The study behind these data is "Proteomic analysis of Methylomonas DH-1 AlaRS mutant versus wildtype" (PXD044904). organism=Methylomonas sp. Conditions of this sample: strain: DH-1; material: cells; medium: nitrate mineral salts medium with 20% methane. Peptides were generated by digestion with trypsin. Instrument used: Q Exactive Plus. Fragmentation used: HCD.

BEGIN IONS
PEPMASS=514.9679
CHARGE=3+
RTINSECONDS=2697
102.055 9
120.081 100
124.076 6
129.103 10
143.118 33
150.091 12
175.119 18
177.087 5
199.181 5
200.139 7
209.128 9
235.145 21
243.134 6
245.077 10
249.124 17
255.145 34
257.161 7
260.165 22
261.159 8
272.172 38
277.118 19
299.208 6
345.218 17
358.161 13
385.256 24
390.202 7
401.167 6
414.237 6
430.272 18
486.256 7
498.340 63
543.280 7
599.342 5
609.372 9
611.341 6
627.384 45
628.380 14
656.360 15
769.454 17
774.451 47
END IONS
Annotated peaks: 175.119 y1+ +R, 272.172 y2+ +P, 385.256 y3+ +L, 498.340 y4+ +L, 627.384 y5+ +E, 774.451 y6+ +F, 299.208 b2+ +[+57.0215]-LK, 414.237 b3+ +D, 543.280 b4+ +E, 656.360 b5+ +L, 769.454 b6+ +I, 255.145 y2-NH3+, 609.372 y5-H2O+, 143.118 a1+, 243.134 internal EL, 245.077 internal DE, 249.124 internal FE-CO, 261.159 internal IF, 277.118 internal FE, 358.161 internal DEL, 390.202 internal IFE, 486.256 internal KDEL, 102.055 E immonium, 120.081 F immonium
Candidate: [+57.0215]-LKDELIFELLPR
ID confidence: toss-up, 50%
Next best: [+57.0215]-IKDELIFELLPR (long shot, 20%)